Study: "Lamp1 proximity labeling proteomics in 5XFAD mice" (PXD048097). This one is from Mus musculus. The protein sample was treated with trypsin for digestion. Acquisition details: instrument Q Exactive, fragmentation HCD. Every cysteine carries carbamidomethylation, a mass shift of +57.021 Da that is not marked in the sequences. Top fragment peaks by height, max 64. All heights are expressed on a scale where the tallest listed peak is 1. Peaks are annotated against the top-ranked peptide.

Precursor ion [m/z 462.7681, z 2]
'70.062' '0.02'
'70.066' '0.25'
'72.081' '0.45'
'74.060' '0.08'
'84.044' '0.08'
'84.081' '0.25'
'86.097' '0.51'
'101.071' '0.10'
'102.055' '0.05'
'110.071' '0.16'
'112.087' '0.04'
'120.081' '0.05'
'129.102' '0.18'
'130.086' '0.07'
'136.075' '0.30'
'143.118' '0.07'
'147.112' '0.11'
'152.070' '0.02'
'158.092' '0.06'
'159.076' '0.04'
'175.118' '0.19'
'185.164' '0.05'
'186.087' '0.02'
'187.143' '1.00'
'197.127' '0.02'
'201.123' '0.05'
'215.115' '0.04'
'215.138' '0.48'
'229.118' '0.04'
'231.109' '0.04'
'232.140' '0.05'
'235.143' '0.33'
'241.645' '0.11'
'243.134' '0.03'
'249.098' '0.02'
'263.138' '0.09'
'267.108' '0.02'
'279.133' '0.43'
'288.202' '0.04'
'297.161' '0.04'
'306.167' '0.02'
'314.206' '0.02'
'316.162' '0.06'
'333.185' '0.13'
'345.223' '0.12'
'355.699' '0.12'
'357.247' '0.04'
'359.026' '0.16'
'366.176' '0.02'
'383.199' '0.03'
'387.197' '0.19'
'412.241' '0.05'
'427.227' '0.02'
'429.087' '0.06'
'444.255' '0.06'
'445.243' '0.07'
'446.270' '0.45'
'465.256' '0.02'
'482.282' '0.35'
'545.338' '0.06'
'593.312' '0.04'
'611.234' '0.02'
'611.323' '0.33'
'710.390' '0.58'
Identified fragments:
| m/z | ion |
|---|---|
| 72.081 | V immonium |
| 74.060 | a1 |
| 84.044 | E-H2O immonium |
| 86.097 | L/I immonium |
| 102.055 | E immonium |
| 110.071 | H immonium |
| 112.087 | R-NH3 immonium |
| 158.092 | y1-NH3 |
| 175.118 | y1 |
| 187.143 | a2 |
| 197.127 | b2-H2O |
| 201.123 | VE-CO internal |
| 215.138 | b2 |
| 229.118 | VE internal |
| 241.645 | y4^2+ |
| 249.098 | EH-H2O internal |
| 267.108 | EH internal |
| 288.202 | y2 |
| 297.161 | y5-H2O^2+ |
| 306.167 | y5^2+ |
| 314.206 | b3 |
| 345.223 | y3 |
| 355.699 | y6^2+ |
| 366.176 | VEH internal |
| 412.241 | y7^2+ |
| 465.256 | y4-NH3 |
| 482.282 | y4 |
| 593.312 | y5-H2O |
| 611.323 | y5 |
| 710.390 | y6 |
Leading candidate: TLVEHGIR (almost certain)
Mods: none | Error: +3.0 ppm | Share of listed intensity explained: 57% | Bonds covered: 7 of 7 | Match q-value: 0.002 | Species: Mus musculus | Neutral mass: 923.522 Da | Order taken from the database: none